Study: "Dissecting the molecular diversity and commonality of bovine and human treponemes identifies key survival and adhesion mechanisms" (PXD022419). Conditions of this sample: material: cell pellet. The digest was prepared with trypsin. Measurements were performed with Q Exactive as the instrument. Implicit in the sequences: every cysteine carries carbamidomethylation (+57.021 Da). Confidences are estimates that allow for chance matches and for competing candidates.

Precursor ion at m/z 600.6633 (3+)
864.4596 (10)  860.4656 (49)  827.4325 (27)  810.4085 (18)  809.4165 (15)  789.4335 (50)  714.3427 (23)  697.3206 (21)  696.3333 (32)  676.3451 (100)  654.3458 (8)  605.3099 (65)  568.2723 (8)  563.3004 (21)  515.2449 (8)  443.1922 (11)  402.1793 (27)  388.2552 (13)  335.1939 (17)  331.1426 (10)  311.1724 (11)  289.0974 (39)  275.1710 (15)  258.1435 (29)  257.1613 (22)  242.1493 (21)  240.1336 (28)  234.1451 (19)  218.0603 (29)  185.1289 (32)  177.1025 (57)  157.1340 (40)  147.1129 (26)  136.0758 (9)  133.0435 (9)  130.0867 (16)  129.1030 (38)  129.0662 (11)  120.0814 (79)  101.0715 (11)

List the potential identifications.
AGTENLAGIIALAGCLQK (high, 99%)

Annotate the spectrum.
y_6 676.35
y_5 605.31
y_7 789.43
y_8 860.47
int. LA-CO 157.13
int. AGC 289.10
y_1-H2O 129.10
int. LA 185.13
b_8-H2O 696.33
int. GC 218.06
y_2-NH3 258.14
b_9 827.43
int. CLQ 402.18
y_1 147.11
b_8 714.34
y_2-H2O 257.16
int. LQ 242.15
b_8-NH3 697.32
b_9-NH3 810.41
y_1-NH3 130.09
b_9-H2O 809.42
y_2 275.17
y_3 388.26
a_2 101.07
b_2 129.07
int. GCL 331.14
C(cam) immonium 133.04
b_6-H2O 568.27

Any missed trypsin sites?
Count: 0.

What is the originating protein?
Aminotransferase, class V (FUT82_01050, A0A0B7GYU1, Treponema phagedenis), residues 235 to 252.

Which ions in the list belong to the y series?
y1, y2, y3, y5, y6, y7 and y8.